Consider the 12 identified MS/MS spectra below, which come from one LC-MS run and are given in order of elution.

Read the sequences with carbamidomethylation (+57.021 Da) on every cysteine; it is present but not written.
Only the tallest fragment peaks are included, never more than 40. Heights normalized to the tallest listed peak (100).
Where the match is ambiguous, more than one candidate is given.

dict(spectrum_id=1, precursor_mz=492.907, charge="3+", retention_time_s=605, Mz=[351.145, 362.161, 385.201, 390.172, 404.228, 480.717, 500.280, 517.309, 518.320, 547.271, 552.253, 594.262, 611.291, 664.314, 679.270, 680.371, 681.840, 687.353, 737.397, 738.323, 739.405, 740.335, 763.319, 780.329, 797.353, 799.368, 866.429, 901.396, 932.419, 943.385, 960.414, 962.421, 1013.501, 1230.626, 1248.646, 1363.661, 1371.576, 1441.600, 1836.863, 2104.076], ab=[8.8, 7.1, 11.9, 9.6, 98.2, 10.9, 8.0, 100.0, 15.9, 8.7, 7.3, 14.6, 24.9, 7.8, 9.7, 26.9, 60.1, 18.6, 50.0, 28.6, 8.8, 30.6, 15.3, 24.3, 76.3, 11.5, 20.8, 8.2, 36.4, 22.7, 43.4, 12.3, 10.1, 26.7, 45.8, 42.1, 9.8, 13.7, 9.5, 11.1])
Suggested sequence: NNRPEEGYLQTR, 90%
Explained peaks: [(404.228, "y3 +QTR"), (517.309, "y4 +L"), (680.371, "y5 +Y"), (737.397, "y6 +G"), (866.429, "y7 +E"), (1248.646, "y10 +RPE"), (681.840, "y11²⁺ +N"), (385.201, "b3 +NNR"), (611.291, "b5 +PE"), (740.335, "b6 +E"), (797.353, "b7 +G"), (960.414, "b8 +Y"), (480.717, "b8²⁺"), (500.280, "y4-NH3"), (1230.626, "y10-H2O"), (594.262, "b5-NH3"), (362.161, "b6-NH3²⁺"), (780.329, "b7-NH3"), (390.172, "b7-H2O²⁺"), (943.385, "b8-NH3"), (932.419, "a8")]

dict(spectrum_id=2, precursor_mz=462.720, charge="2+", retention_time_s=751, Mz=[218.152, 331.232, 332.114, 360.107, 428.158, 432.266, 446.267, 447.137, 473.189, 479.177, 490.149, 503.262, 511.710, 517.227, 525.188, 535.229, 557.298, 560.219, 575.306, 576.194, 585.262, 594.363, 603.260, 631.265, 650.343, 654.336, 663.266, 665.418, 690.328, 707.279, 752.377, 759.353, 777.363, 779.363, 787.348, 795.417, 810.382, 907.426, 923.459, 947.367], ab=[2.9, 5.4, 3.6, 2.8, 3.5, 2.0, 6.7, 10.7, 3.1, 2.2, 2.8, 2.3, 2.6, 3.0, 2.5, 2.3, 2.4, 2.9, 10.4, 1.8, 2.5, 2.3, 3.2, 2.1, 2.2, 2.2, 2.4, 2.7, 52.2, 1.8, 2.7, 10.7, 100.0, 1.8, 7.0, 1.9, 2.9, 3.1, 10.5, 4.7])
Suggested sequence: FSDEDIAK, 99%
Explained peaks: [(218.152, "y2 +AK"), (331.232, "y3 +I"), (446.267, "y4 +D"), (575.306, "y5 +E"), (690.328, "y6 +D"), (777.363, "y7 +S"), (479.177, "b4"), (707.279, "b6 +DI"), (557.298, "y5-H2O"), (759.353, "y7-H2O"), (576.194, "b5-H2O"), (447.137, "int. SDED"), (473.189, "int. DEDI")]

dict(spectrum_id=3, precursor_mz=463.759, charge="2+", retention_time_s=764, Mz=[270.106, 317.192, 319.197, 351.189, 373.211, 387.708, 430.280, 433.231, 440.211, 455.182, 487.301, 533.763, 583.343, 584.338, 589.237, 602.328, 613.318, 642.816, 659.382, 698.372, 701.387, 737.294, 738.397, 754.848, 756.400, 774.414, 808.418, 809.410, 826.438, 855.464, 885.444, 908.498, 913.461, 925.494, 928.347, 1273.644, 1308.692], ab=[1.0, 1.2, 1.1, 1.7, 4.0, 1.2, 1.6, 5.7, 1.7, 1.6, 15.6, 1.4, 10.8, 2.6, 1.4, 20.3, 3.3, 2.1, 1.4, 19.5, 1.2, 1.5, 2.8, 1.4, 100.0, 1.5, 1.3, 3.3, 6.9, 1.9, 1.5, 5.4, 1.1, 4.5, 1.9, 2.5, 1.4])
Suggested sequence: AVGPDGLAAR, 99%
Explained peaks: [(317.192, "y3 +AAR"), (430.280, "y4 +L"), (487.301, "y5 +G"), (602.328, "y6 +D"), (756.400, "y8 +GP"), (855.464, "y9 +V"), (440.211, "b5"), (738.397, "y8-H2O"), (270.106, "int. GPD")]

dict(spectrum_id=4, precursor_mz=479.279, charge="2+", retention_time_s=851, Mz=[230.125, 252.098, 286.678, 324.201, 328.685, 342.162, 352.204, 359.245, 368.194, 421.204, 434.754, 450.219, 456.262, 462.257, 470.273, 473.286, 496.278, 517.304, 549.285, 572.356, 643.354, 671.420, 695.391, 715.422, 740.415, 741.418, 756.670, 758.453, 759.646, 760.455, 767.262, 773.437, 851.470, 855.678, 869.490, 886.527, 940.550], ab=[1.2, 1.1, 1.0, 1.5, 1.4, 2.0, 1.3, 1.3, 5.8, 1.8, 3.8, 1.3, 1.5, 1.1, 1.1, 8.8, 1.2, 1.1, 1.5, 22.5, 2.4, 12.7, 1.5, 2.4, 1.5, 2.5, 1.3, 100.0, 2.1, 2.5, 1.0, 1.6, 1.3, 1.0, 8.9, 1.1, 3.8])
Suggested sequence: AQSVVNLAR, 99%
Explained peaks: [(359.245, "y3 +LAR"), (473.286, "y4 +N"), (572.356, "y5 +V"), (286.678, "y5²⁺"), (671.420, "y6 +V"), (758.453, "y7 +S"), (886.527, "y8 +Q"), (456.262, "y4-NH3"), (741.418, "y7-NH3"), (869.490, "y8-NH3"), (434.754, "y8-H2O²⁺"), (368.194, "b4-H2O"), (470.273, "prec-H2O²⁺")]

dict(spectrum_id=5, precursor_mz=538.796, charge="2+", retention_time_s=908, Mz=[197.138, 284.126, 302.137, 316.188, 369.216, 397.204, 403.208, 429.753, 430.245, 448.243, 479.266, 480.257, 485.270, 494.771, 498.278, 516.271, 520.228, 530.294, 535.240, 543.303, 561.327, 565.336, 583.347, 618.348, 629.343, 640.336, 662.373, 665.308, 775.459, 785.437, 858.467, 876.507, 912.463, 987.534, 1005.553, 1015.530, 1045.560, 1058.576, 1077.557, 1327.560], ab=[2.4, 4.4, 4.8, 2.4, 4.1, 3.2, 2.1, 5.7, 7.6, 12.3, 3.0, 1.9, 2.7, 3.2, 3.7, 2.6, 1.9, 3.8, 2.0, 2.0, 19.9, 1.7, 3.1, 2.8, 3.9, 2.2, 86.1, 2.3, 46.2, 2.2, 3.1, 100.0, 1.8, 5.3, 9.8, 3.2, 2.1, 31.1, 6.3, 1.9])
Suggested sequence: AETITITAEK, 99%
Explained peaks: [(448.243, "y4"), (561.327, "y5 +I"), (662.373, "y6 +T"), (775.459, "y7 +I"), (876.507, "y8 +T"), (1005.553, "y9 +E"), (302.137, "b3 +AET"), (516.271, "b5 +IT"), (429.753, "y8-H2O²⁺"), (430.245, "y8-NH3²⁺"), (987.534, "y9-H2O"), (494.771, "y9-NH3²⁺"), (284.126, "b3-H2O"), (912.463, "b9-H2O"), (316.188, "int. TIT")]

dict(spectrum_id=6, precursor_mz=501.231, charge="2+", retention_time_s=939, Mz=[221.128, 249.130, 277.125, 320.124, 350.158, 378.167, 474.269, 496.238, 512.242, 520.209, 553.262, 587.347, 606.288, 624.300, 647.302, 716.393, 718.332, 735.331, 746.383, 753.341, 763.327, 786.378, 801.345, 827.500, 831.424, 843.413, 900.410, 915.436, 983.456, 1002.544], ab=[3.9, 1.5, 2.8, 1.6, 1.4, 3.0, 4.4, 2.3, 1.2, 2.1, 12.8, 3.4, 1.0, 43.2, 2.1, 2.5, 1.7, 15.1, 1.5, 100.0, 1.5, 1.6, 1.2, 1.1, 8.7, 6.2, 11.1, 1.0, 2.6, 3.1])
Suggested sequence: TFEAGFDSK, 99%
Explained peaks: [(496.238, "y4"), (553.262, "y5 +G"), (624.300, "y6 +A"), (753.341, "y7 +E"), (900.410, "y8 +F"), (378.167, "b3 +TFE"), (606.288, "y6-H2O"), (735.331, "y7-H2O"), (221.128, "a2"), (320.124, "int. GFD")]

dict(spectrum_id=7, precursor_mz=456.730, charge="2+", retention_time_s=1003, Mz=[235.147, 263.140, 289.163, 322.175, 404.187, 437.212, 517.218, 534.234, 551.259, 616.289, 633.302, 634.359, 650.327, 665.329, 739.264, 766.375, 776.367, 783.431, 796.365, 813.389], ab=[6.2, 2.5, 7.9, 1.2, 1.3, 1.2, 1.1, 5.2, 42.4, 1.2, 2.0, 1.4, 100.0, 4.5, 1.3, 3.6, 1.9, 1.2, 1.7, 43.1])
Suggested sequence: VYVFDNR, 99%
Explained peaks: [(289.163, "y2 +NR"), (404.187, "y3 +D"), (551.259, "y4 +F"), (650.327, "y5 +V"), (813.389, "y6 +Y"), (263.140, "b2 +VY"), (534.234, "y4-NH3"), (633.302, "y5-NH3"), (796.365, "y6-NH3"), (235.147, "a2")]

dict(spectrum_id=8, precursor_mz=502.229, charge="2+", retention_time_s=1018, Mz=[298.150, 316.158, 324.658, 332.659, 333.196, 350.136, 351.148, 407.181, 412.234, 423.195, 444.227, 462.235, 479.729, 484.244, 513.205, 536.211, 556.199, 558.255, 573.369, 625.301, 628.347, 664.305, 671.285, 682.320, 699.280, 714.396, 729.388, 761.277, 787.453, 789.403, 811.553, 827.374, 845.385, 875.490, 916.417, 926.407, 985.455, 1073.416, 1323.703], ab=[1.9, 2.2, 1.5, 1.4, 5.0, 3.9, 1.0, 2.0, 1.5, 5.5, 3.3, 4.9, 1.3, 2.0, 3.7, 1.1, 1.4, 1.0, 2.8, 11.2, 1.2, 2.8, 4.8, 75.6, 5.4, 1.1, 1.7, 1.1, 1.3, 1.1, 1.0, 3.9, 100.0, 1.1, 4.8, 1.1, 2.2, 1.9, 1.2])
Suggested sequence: SAYGYEWK, 99%
Explained peaks: [(333.196, "y2 +WK"), (462.235, "y3 +E"), (625.301, "y4 +Y"), (682.320, "y5 +G"), (845.385, "y6 +Y"), (423.195, "y6²⁺"), (916.417, "y7 +A"), (444.227, "y3-H2O"), (664.305, "y5-H2O"), (332.659, "y5-H2O²⁺"), (827.374, "y6-H2O"), (350.136, "int. GYE"), (536.211, "int. GYEW")]

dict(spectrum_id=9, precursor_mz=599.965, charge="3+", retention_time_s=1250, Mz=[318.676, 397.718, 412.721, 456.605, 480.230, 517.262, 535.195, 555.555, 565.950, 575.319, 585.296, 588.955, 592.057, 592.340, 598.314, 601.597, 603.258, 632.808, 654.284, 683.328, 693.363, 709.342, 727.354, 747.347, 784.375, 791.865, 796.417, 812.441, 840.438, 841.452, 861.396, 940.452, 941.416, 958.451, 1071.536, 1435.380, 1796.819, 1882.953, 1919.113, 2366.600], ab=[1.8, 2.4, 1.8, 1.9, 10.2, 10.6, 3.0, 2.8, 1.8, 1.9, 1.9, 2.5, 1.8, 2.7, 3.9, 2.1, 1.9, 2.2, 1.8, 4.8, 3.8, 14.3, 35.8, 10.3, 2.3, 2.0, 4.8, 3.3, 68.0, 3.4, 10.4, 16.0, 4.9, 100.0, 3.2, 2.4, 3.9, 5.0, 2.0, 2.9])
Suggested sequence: GREPWTIPNTEPDSAK, 90%
Explained peaks: [(517.262, "y5"), (747.347, "y7 +TE"), (861.396, "y8 +N"), (958.451, "y9 +P"), (1071.536, "y10 +I"), (727.354, "b6"), (840.438, "b7 +I"), (941.416, "y9-NH3"), (784.375, "y14-NH3²⁺"), (709.342, "b6-H2O"), (632.808, "b11-NH3²⁺"), (812.441, "a7")]

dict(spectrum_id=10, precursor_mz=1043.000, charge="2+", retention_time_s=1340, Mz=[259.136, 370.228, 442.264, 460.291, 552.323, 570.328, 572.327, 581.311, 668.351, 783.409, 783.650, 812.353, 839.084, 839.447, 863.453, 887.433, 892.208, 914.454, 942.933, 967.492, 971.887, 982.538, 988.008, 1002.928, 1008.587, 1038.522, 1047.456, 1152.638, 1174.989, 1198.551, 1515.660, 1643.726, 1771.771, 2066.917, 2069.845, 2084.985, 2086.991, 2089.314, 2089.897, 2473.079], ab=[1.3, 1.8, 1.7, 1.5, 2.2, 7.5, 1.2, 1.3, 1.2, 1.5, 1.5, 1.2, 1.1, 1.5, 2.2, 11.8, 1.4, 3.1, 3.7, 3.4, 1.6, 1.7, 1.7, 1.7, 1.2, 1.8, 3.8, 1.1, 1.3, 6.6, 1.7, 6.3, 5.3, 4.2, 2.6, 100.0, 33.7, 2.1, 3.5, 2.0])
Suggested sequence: TVLQQPDGGAACPPLM(+15.99)EER, 90%
Explained peaks: [(887.433, "y7"), (1047.456, "y8 +C"), (1515.660, "y14"), (1643.726, "y15 +Q"), (1771.771, "y16 +Q"), (942.933, "y17²⁺ +L"), (442.264, "b4"), (570.328, "b5 +Q"), (967.492, "b10"), (1038.522, "b11 +A"), (1198.551, "b12 +C"), (552.323, "b5-H2O"), (2084.985, "prec")]

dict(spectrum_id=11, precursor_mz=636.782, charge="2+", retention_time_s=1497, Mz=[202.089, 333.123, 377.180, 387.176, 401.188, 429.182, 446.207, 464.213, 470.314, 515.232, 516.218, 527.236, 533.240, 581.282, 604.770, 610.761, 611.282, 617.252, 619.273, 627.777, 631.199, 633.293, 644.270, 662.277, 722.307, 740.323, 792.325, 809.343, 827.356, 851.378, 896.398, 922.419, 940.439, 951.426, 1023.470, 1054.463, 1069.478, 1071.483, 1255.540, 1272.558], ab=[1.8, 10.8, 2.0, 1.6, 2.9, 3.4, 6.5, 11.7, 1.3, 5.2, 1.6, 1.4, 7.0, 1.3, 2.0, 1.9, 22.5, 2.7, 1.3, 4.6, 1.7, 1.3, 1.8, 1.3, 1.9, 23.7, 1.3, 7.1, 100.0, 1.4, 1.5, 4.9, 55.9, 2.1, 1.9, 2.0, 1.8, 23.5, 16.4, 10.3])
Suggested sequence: SNMLSEFSSDR, 99%
Explained peaks: [(377.180, "y3 +SDR"), (464.213, "y4 +S"), (611.282, "y5 +F"), (740.323, "y6 +E"), (827.356, "y7 +S"), (940.439, "y8 +L"), (1071.483, "y9 +M"), (333.123, "b3 +SNM"), (446.207, "b4 +L"), (533.240, "b5 +S"), (662.277, "b6 +E"), (809.343, "b7 +F"), (896.398, "b8 +S"), (722.307, "y6-H2O"), (922.419, "y8-H2O"), (1054.463, "y9-NH3"), (527.236, "y9-H2O²⁺"), (429.182, "b4-NH3"), (515.232, "b5-H2O"), (516.218, "b5-NH3"), (644.270, "b6-H2O"), (792.325, "b7-NH3"), (627.777, "prec-H2O²⁺"), (1272.558, "prec")]

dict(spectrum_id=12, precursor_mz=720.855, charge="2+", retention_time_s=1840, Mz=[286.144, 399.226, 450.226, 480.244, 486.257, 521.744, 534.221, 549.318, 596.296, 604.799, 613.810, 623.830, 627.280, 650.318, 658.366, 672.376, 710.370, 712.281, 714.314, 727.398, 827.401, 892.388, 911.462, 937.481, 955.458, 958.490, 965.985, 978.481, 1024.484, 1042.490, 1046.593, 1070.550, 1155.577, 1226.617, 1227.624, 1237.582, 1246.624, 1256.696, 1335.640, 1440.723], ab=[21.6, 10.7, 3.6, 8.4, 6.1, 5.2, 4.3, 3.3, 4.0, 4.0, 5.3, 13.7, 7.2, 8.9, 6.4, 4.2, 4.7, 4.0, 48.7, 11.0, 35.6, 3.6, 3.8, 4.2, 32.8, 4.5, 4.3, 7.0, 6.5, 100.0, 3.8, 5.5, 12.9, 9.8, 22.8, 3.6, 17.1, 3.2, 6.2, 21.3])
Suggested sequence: DVALSQISM(+15.99)FEGK, 99%
Explained peaks: [(480.244, "y4"), (627.280, "y5 +M(+15.99)"), (714.314, "y6 +S"), (827.401, "y7 +I"), (955.458, "y8 +Q"), (1042.490, "y9 +S"), (521.744, "y9²⁺"), (1155.577, "y10 +L"), (1226.617, "y11 +A"), (613.810, "y11²⁺"), (286.144, "b3 +DVA"), (399.226, "b4 +L"), (486.257, "b5 +S"), (727.398, "b7 +QI"), (1237.582, "b11"), (650.318, "y6-CH4SO"), (1024.484, "y9-H2O"), (604.799, "y11-H2O²⁺"), (596.296, "b6-H2O"), (710.370, "b7-NH3")]

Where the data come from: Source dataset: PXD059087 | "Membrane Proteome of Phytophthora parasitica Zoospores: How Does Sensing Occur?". The biological source of the sample is Phytophthora nicotianae. The sample: material: zoospore cell body membrane fraction; time: zoospore stage; medium: V8 liquid medium, then 2% water agar for 7 days, zoospores released in water; extract: membrane-enriched (Mem-PER), SDS-PAGE gel band in-gel tryptic digest. Proteolysis: trypsin. MS/MS acquired on timsTOF Pro.